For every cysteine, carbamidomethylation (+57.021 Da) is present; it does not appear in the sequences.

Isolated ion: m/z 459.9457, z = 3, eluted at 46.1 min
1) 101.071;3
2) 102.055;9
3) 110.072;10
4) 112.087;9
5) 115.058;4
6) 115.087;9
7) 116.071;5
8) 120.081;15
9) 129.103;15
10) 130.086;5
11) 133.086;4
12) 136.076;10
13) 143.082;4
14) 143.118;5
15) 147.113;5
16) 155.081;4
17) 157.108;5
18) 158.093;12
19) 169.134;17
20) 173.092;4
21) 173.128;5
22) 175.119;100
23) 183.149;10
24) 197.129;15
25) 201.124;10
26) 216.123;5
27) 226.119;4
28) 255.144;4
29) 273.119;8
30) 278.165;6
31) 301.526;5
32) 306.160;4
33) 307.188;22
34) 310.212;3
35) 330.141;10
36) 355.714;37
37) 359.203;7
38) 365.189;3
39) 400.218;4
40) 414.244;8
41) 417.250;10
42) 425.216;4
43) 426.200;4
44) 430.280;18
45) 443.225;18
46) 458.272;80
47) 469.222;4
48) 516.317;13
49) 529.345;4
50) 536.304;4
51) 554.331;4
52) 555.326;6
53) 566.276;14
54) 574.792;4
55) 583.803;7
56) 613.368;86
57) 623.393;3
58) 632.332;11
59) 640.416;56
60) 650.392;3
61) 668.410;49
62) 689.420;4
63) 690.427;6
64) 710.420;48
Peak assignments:
mz,ion
175.119,y1
613.368,y5
458.272,b4
640.416,a6
668.410,b6
710.420,y6
355.714,y6++
307.188,y5++
430.280,a4
169.134,internal VP-CO
197.129,internal VP
516.317,y4
158.093,y1-NH3
201.124,internal TV
417.250,y3
102.055,imm E
112.087,imm R-NH3
359.203,b3
555.326,b5
278.165,b5++
157.108,y1-H2O
173.128,internal TV-CO
400.218,y3-NH3
536.304,internal PPVLE
310.212,internal VPL
Candidate: RTTVPLPPVLER - 99%
PTMs: none | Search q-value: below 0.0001 | From protein: Response regulator transcription factor (OGH68_27980, A0ABY6IFG8) | Protein positions: 118-129 | Protein's organism: Streptomyces peucetius | Measured neutral mass: 1376.815 Da

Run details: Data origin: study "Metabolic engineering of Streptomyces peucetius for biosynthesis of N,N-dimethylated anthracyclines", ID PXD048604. The analysed material came from Streptomyces peucetius subsp. caesius. The enzyme used for digestion was trypsin. The measurements used Q Exactive HF as the mass spectrometer and HCD for fragmentation.